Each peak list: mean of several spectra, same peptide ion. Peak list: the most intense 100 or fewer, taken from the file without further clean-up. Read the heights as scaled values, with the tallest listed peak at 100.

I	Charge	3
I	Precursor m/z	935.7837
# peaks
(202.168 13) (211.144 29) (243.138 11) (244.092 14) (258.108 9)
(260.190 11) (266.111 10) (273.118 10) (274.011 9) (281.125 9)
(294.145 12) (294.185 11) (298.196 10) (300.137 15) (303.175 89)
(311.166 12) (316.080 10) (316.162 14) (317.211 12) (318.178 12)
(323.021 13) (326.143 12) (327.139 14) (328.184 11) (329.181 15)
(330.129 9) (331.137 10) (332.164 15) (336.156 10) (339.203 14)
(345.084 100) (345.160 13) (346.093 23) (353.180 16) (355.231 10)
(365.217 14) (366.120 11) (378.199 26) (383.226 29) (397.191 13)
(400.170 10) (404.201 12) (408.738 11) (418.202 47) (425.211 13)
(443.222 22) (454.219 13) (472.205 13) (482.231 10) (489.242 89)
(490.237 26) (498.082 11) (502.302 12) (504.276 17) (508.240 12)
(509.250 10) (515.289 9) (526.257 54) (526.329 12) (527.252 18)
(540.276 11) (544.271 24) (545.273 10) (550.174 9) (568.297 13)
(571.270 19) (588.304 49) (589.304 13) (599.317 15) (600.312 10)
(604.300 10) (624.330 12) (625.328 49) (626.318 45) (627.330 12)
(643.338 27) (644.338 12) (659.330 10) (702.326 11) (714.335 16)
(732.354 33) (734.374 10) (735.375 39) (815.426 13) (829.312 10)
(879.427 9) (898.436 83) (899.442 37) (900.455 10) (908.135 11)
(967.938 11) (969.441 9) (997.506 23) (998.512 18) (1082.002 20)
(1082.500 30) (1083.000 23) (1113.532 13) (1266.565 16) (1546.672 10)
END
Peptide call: SLQNTVPLATFSDFGDDVYFVADQR [99%]
Mods: none
Share of listed intensity explained: 53%
Bonds covered: 12 of 24
Protein: Polyamine oxidase 1 (MPAO1, O64411)
Protein positions: 207-231
Species: Zea mays
Order not fixed by the main ion series: S1-Q3, P7-S12, D13-D17, Q24-R25
Matched peaks:
internal PL 211.144
internal DQ 244.092
y2 303.175
internal FVA 318.178
b3 329.181
internal DDV 330.129
internal TFS 336.156
internal PLAT 383.226
y3 418.202
b4-H2O 425.211
b4 443.222
y4 489.242
y4 M+1 490.237
b5-H2O 526.257
b5-H2O M+1 527.252
b5 544.271
b5 M+1 545.273
y5 588.304
y5 M+1 589.304
b6-H2O 625.328
b6-NH3 626.318
b6-NH3 M+1 627.330
b6 643.338
b6 M+1 644.338
y6 735.375
y7 898.436
y7 M+1 899.442
y7 M+2 900.455
y8 997.506
y8 M+1 998.512
y19++ 1082.002
y19++ M+1 1082.500
y19++ M+2 1083.000
y11-H2O 1266.565
y13 1546.672

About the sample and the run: Organism(s): Zea mays. Ion dissociation was performed by CID.